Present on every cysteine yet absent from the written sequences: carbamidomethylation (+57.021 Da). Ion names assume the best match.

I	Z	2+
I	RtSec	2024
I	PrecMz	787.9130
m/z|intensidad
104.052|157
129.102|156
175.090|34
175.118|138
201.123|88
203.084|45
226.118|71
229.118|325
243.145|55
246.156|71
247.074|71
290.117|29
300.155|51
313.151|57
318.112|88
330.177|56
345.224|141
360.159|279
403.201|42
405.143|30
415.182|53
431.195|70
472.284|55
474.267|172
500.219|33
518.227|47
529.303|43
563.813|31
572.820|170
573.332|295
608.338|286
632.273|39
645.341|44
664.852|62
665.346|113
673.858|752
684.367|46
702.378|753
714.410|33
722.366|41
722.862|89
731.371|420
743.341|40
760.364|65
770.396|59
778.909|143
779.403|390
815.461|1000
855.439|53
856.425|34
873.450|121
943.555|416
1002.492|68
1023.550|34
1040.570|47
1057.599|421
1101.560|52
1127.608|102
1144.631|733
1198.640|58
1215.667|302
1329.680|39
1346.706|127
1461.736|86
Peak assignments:
175.118 → y1+ +R
246.156 → y2+ +A
345.224 → y3+ +V
474.267 → y4+ +E
573.332 → y5+ +V
702.378 → y6+ +E
815.461 → y7+ +I
943.555 → y8+ +K
472.284 → y8++
1057.599 → y9+ +N
529.303 → y9++
1144.631 → y10+ +S
572.820 → y10++
1215.667 → y11+ +A
608.338 → y11++
1346.706 → y12+ +M
673.858 → y12++
1461.736 → y13+ +D
731.371 → y13++
229.118 → b2+ +ID
360.159 → b3+ +M
431.195 → b4+ +A
518.227 → b5+ +S
632.273 → b6+ +N
760.364 → b7+ +K
873.450 → b8+ +I
1002.492 → b9+ +E
1101.560 → b10+ +V
1329.680 → b12+ +EV
684.367 → y6-H2O+
1040.570 → y9-NH3+
1127.608 → y10-NH3+
563.813 → y10-H2O++
1198.640 → y11-NH3+
664.852 → y12-H2O++
722.366 → y13-H2O++
722.862 → y13-NH3++
500.219 → b5-H2O+
743.341 → b7-NH3+
855.439 → b8-H2O+
856.425 → b8-NH3+
201.123 → a2+
403.201 → a4+
778.909 → p-H2O++
779.403 → p-NH3++
175.090 → int MA-CO
203.084 → int MA
243.145 → int NK
247.074 → int DM
290.117 → int MAS
300.155 → int EVA
318.112 → int DMA
330.177 → int SNK
405.143 → int DMAS
104.052 → imm(M)
Interpretation: IDMASNKIEVEVAR, 0.99
Modified residues: none | Theoretical neutral mass: 1573.8134 Da | Bonds covered: 13 of 13 | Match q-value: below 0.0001 | Taxon: Prevotella intermedia | Measured neutral mass: 1573.811 Da | Stretches of unproven order: none

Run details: Species sampled: Prevotella intermedia ATCC 25611 = DSM 20706. Conditions of this sample: strain: ATCC 25611. Protein digestion was performed with trypsin. The measurements were made on Orbitrap Fusion Lumos.